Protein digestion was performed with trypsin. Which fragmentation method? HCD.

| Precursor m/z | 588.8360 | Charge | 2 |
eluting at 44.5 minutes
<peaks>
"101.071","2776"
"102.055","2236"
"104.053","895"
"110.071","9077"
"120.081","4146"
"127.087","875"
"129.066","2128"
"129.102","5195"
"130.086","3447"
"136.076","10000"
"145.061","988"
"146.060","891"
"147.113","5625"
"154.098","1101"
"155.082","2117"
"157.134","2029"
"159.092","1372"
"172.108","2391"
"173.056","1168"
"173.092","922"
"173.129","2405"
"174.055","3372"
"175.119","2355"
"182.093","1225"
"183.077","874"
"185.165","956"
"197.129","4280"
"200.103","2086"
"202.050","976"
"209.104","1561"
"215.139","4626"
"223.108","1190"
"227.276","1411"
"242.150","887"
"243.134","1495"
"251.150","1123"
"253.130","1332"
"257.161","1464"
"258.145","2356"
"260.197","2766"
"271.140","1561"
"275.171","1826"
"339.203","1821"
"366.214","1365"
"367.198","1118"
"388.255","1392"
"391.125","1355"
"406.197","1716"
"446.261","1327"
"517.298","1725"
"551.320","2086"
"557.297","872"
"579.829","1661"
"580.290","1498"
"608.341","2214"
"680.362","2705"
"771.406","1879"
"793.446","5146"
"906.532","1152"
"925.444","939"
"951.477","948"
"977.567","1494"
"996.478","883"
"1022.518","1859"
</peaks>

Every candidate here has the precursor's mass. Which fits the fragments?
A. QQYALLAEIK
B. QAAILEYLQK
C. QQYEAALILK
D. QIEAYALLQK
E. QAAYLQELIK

Candidate B.

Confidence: 99%
Interpreted peaks:
m/z 147.113: y_1
m/z 275.171: y_2
m/z 388.255: y_3
m/z 551.320: y_4
m/z 680.362: y_5
m/z 793.446: y_6
m/z 906.532: y_7
m/z 977.567: y_8
m/z 200.103: b_2
m/z 271.140: b_3
m/z 129.102: y_1-18
m/z 130.086: y_1-17
m/z 257.161: y_2-18
m/z 258.145: y_2-17
m/z 182.093: b_2-18
m/z 183.077: b_2-17
m/z 253.130: b_3-18
m/z 366.214: b_4-18
m/z 367.198: b_4-17
m/z 608.341: b_6-18
m/z 771.406: b_7-18
m/z 101.071: a_1
m/z 172.108: a_2
m/z 579.829: precursor-18^2
m/z 215.139: internal LE-28
m/z 242.150: internal LQ
m/z 243.134: internal LE
m/z 406.197: internal LEY
m/z 102.055: immonium E
m/z 136.076: immonium Y